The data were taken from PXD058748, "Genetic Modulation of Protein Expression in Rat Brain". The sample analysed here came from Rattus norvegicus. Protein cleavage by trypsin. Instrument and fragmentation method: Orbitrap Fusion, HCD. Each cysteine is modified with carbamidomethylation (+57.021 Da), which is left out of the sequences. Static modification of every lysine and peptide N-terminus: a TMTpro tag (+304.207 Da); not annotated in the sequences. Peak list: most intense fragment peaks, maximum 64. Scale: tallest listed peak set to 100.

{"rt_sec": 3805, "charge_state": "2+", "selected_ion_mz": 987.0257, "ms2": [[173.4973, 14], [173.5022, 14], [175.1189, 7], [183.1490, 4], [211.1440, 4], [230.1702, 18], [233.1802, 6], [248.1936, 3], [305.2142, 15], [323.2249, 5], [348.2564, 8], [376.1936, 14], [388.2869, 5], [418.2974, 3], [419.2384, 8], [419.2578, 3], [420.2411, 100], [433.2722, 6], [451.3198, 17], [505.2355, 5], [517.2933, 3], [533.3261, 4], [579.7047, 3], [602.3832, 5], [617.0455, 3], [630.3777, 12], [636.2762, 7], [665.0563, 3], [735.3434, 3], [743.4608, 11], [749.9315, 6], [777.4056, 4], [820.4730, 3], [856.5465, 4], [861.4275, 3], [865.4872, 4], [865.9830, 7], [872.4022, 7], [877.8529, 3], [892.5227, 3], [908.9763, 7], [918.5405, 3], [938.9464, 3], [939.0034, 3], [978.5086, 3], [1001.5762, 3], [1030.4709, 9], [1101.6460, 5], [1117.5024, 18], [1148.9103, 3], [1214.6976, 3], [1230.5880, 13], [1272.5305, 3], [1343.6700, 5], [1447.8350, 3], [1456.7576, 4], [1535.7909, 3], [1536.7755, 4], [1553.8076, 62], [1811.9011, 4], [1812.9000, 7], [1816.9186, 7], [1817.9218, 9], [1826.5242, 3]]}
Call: DPLLLSGTHVMEGSGR, 0.99
Modifications: only the fixed ones
Molecular formula: C78[13C]7H142N22[15N]2O27S
Calculated monoisotopic mass: 1972.0373 Da
Backbone bonds with an ion: 12 of 15
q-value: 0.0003
Taxon: Rattus norvegicus
Observed mass: 1972.037 Da
Annotated peaks:
175.1189 → y1 +R
376.1936 → y4 +GSG
505.2355 → y5 +E
636.2762 → y6 +M
735.3434 → y7 +V
872.4022 → y8 +H
1030.4709 → y10 +GT
1117.5024 → y11 +S
1230.5880 → y12 +L
1343.6700 → y13 +L
1456.7576 → y14 +L
1553.8076 → y15 +P
777.4056 → y15^2
420.2411 → b1 +D
517.2933 → b2 +P
630.3777 → b3 +L
743.4608 → b4 +L
856.5465 → b5 +L
1101.6460 → b8 +SGT
1535.7909 → y15-H2O
1536.7755 → y15-NH3
602.3832 → a3
978.5086 → prec-NH3^2
183.1490 → internal PL-CO
211.1440 → internal PL
305.2142 → intact tag